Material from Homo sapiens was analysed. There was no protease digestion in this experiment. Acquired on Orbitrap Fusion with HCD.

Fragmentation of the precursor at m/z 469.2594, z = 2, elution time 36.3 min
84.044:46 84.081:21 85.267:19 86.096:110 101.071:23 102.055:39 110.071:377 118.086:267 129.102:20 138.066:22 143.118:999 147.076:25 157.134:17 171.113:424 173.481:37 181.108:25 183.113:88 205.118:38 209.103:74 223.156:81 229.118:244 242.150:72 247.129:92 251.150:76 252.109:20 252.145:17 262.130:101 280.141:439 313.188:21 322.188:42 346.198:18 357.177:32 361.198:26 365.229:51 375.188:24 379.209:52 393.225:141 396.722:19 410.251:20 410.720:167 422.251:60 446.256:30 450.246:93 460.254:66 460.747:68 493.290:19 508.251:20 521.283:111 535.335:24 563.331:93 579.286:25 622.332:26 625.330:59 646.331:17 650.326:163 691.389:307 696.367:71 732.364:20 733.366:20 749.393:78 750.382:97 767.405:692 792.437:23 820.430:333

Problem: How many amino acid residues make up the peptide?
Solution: Its length is 9 residues.

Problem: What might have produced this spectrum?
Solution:
1) AVAAHIQEV - almost certain

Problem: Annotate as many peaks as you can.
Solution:
mz,ion
118.086,y1
247.129,y2
375.188,y3
625.330,y5
696.367,y6
767.405,y7
171.113,b2
242.150,b3
313.188,b4
450.246,b5
563.331,b6
691.389,b7
346.198,b7^2
820.430,b8
410.720,b8^2
229.118,y2-H2O
357.177,y3-H2O
749.393,y7-H2O
750.382,y7-NH3
143.118,a2
422.251,a5
535.335,a6
792.437,a8
460.254,parent-H2O^2
460.747,parent-NH3^2
181.108,AH-CO internal
209.103,AH internal
223.156,HI-CO internal
251.150,HI internal
280.141,AAH internal
322.188,AHI internal
379.209,HIQ internal
393.225,AAHI internal
508.251,HIQE internal
84.044,E-H2O immonium
86.096,L/I immonium
101.071,Q immonium
102.055,E immonium
110.071,H immonium

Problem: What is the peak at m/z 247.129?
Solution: The ion y2 accounts for m/z 247.129: the last 2 residues (EV), charge 1+.

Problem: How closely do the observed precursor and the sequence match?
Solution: Error in ppm: +1.5 (calculated m/z 469.2587).

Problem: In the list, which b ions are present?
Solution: b2, b3, b4, b5, b6, b7 and b8.